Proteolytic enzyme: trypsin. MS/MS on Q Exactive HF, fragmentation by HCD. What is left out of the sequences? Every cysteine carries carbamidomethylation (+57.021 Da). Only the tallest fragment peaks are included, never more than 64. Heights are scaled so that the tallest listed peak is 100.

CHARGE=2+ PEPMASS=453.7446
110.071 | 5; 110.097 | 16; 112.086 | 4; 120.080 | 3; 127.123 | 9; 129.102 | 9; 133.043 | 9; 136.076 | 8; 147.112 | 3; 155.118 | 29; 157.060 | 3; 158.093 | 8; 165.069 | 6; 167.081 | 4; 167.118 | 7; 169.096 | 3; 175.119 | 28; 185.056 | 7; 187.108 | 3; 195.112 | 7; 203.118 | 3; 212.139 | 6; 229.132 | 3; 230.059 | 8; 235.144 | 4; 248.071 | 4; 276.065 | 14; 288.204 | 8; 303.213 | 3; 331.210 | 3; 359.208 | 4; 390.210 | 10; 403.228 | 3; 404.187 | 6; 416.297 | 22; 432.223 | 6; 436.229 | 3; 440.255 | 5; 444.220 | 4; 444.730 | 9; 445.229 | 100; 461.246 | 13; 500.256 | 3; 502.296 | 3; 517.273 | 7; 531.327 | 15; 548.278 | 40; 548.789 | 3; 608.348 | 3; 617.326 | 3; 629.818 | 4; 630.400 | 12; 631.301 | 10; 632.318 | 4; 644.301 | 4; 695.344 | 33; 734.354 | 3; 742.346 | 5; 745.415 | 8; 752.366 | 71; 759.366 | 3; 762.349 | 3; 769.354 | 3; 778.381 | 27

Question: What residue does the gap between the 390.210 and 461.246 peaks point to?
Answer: The two peaks differ by 71.036; this matches alanine (A), residue mass 71.037.

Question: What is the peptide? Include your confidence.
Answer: [Delta:H(2)C(2)]-KGFSAGSAR
Match confidence: probable

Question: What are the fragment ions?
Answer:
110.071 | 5 [?]; 110.097 | 16 [?]; 112.086 | 4 [immonium R-17]; 120.080 | 3 [immonium F]; 127.123 | 9 [a1]; 129.102 | 9 [?]; 133.043 | 9 [?]; 136.076 | 8 [?]; 147.112 | 3 [?]; 155.118 | 29 [b1]; 157.060 | 3 [?]; 158.093 | 8 [y1-17]; 165.069 | 6 [?]; 167.081 | 4 [?]; 167.118 | 7 [?]; 169.096 | 3 [?]; 175.119 | 28 [y1]; 185.056 | 7 [?]; 187.108 | 3 [?]; 195.112 | 7 [b2-17]; 203.118 | 3 [?]; 212.139 | 6 [b2]; 229.132 | 3 [y2-17]; 230.059 | 8 [?]; 235.144 | 4 [?]; 248.071 | 4 [?]; 276.065 | 14 [?]; 288.204 | 8 [?]; 303.213 | 3 [?]; 331.210 | 3 [a3]; 359.208 | 4 [b3]; 390.210 | 10 [y4]; 403.228 | 3 [?]; 404.187 | 6 [?]; 416.297 | 22 [?]; 432.223 | 6 [?]; 436.229 | 3 [?]; 440.255 | 5 [?]; 444.220 | 4 [y5-17]; 444.730 | 9 [?]; 445.229 | 100 [parent-17^2]; 461.246 | 13 [y5]; 500.256 | 3 [?]; 502.296 | 3 [?]; 517.273 | 7 [b5]; 531.327 | 15 [?]; 548.278 | 40 [y6]; 548.789 | 3 [?]; 608.348 | 3 [?]; 617.326 | 3 [?]; 629.818 | 4 [?]; 630.400 | 12 [?]; 631.301 | 10 [?]; 632.318 | 4 [?]; 644.301 | 4 [b7-17]; 695.344 | 33 [y7]; 734.354 | 3 [y8-18]; 742.346 | 5 [?]; 745.415 | 8 [?]; 752.366 | 71 [y8]; 759.366 | 3 [?]; 762.349 | 3 [?]; 769.354 | 3 [?]; 778.381 | 27 [?]

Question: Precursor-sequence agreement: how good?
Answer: The deviation from the calculated m/z of 453.7432 is +3.0 ppm.